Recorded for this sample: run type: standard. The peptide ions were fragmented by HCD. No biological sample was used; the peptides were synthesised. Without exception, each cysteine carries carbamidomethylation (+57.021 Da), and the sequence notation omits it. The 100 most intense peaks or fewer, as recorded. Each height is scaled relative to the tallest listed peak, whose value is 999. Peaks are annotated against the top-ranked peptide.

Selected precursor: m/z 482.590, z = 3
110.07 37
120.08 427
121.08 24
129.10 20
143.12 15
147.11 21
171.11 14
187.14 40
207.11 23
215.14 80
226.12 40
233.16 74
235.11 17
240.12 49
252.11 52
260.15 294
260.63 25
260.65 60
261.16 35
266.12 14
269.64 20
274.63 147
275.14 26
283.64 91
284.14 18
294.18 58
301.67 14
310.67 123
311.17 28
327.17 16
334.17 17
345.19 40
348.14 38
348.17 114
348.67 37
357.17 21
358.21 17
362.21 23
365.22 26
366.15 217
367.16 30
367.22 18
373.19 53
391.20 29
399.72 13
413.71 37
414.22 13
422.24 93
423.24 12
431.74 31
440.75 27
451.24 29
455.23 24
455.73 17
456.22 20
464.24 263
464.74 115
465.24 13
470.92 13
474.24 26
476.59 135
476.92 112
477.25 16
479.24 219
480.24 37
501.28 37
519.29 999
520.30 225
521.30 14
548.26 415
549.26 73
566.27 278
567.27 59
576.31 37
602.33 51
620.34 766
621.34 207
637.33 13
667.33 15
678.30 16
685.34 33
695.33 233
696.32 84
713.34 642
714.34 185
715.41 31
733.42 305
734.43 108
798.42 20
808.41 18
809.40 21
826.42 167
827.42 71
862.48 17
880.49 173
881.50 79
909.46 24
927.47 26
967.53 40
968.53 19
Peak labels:
y1 +K	147.11
y2 +F	294.18
y3 +A	365.22
y4 +G	422.24
y5 +P	519.29
y5++	260.15
y6 +T	620.34
y6++	310.67
y7 +I	733.42
y7++	367.22
y8 +F	880.49
y8++	440.75
y9 +S	967.53
b2 +HN	252.11
b3 +N	366.15
b4 +L	479.24
b4++	240.12
b5 +S	566.27
b5++	283.64
b6 +F	713.34
b6++	357.17
b7 +I	826.42
b7++	413.71
b8 +T	927.47
b8++	464.24
y1-H2O	129.10
y6-H2O	602.33
y6-H2O++	301.67
y7-H2O	715.41
y7-H2O++	358.21
y8-H2O	862.48
y8-H2O++	431.74
b3-H2O	348.14
b5-H2O	548.26
b5-H2O++	274.63
b6-H2O	695.33
b6-H2O++	348.17
b7-H2O	808.41
b7-NH3	809.40
b8-H2O	909.46
b8-H2O++	455.23
b8-NH3++	455.73
a4	451.24
a6	685.34
a7	798.42
precursor-H2O+++	476.59
int(IT-CO)	187.14
int(SF-CO)	207.11
int(IT)	215.14
int(FI-CO)	233.16
int(SF)	235.11
int(FI)	261.16
int(TPGA)	327.17
int(FIT)	362.21
int(PGAF)	373.19
imm(H)	110.07
imm(F)	120.08
imm(F) isotope	121.08
y5++ isotope	260.65
b5-H2O++ isotope	275.14
b5++ isotope	284.14
y6++ isotope	311.17
b6-H2O++ isotope	348.67
b3 isotope	367.16
b7++ isotope	414.22
y4 isotope	423.24
b8++ isotope	464.74
b8++ 2nd isotope	465.24
precursor-H2O+++ isotope	476.92
precursor-H2O+++ 2nd isotope	477.25
b4 isotope	480.24
y5 isotope	520.30
y5 2nd isotope	521.30
b5-H2O isotope	549.26
b5 isotope	567.27
y6 isotope	621.34
b6-H2O isotope	696.32
b6 isotope	714.34
y7 isotope	734.43
b7 isotope	827.42
y8 isotope	881.50
y9 isotope	968.53
Peptide call: HNNLSFITPGAFK
Confidence: 99%
Modifications: none
Molecular formula: C67H100N18O18
Theoretical neutral mass: 1444.7463 Da
Intensity explained: 96%
Bonds covered: 11 of 12
Observed mass: 1444.748 Da
Residues whose order the peaks leave open: H1-N2